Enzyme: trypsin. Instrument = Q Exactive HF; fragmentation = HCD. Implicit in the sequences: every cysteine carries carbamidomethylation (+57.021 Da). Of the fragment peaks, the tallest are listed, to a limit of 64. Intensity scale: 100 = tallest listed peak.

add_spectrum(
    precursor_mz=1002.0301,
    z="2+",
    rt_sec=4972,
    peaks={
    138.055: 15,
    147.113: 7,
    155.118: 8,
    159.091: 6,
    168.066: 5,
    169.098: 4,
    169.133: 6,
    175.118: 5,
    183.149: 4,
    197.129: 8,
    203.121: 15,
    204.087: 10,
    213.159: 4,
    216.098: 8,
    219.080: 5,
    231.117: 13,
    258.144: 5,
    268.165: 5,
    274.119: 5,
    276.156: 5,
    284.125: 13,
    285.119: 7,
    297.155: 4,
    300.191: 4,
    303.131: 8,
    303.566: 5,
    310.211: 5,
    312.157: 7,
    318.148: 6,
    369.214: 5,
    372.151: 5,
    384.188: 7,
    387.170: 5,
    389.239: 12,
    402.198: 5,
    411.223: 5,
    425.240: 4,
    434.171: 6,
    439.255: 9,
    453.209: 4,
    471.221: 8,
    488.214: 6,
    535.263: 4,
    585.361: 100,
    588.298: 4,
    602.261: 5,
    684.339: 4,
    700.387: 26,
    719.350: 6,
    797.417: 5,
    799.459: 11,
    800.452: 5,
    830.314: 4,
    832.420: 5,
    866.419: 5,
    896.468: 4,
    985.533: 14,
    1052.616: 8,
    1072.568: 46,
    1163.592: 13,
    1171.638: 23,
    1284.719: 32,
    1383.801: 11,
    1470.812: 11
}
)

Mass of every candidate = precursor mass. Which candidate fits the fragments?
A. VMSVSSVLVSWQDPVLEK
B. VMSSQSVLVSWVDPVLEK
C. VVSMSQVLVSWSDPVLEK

B, namely VMSSQSVLVSWVDPVLEK. Matched b and y ion counts: 7 for A, 16 for B and 5 for C.

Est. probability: 99%
Peak assignments: [(147.113, "y1"), (276.156, "y2"), (389.239, "y3"), (585.361, "y5"), (700.387, "y6"), (799.459, "y7"), (985.533, "y8"), (1072.568, "y9"), (1171.638, "y10"), (1284.719, "y11"), (1383.801, "y12"), (1470.812, "y13"), (231.117, "b2"), (318.148, "b3"), (719.350, "b7"), (832.420, "b8"), (258.144, "y2-H2O"), (387.170, "b4-H2O"), (602.261, "b6-H2O"), (203.121, "a2"), (169.133, "internal-PV-CO"), (197.129, "internal-PV"), (213.159, "internal-VL"), (216.098, "internal-SQ"), (219.080, "internal-MS"), (274.119, "internal-SW"), (285.119, "internal-SSQ-H2O"), (300.191, "internal-SVL"), (303.131, "internal-SSQ"), (310.211, "internal-PVL"), (312.157, "internal-VDP"), (402.198, "internal-SQSV"), (411.223, "internal-VDPV"), (425.240, "internal-DPVL"), (434.171, "internal-MSSQ"), (439.255, "internal-PVLE"), (488.214, "internal-SWVD"), (159.091, "Imm-W")]